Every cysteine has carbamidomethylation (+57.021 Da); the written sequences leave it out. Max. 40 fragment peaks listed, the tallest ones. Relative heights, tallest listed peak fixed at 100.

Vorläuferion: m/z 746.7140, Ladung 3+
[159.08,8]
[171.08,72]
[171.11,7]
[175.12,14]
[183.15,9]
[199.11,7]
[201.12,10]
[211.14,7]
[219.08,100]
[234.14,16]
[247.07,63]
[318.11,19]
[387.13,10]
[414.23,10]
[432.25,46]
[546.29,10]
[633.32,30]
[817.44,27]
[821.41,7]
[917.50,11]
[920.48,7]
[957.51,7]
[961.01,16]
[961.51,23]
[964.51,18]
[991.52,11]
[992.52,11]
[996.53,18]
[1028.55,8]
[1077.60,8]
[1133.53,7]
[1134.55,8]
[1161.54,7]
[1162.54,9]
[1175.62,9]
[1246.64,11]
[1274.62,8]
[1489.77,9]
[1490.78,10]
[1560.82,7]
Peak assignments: {"y2": 234.14, "y4": 432.25, "y5": 546.29, "y6": 633.32, "y8": 817.44, "y9": 964.51, "y10": 1077.60, "y16^2": 917.50, "y17^2": 961.01, "y18^2": 996.53, "b2": 247.07, "b3": 318.11, "b10": 1161.54, "b11": 1274.62, "y4-H2O": 414.23, "b4-H2O": 387.13, "a2": 219.08, "int(AS)": 159.08, "int(PT-CO)": 171.11, "int(PI-CO)": 183.15, "int(PT)": 199.11, "int(LS)": 201.12, "int(PI)": 211.14, "y17^2+i": 961.51, "b10+i": 1162.54}
Possible peptides:
* DMASFNERPIIFALSNPTSK (prob. 99%)
Calculated mass: 2237.1151 Da; Precursor mass error: +2.3 ppm; Share of listed intensity explained: 71%; Bonds covered: 10 of 19; Observed mass: 2237.120 Da; Order not fixed by the main ion series: D1-M2, F5-I10, A13-L14, P17-T18, S19-K20

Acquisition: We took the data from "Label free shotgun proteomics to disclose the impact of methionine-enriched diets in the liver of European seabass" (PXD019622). Sample organism: Dicentrarchus labrax. The sample: material: liver; time: 85 days of feeding. The digestion used trypsin. Recorded on Q Exactive.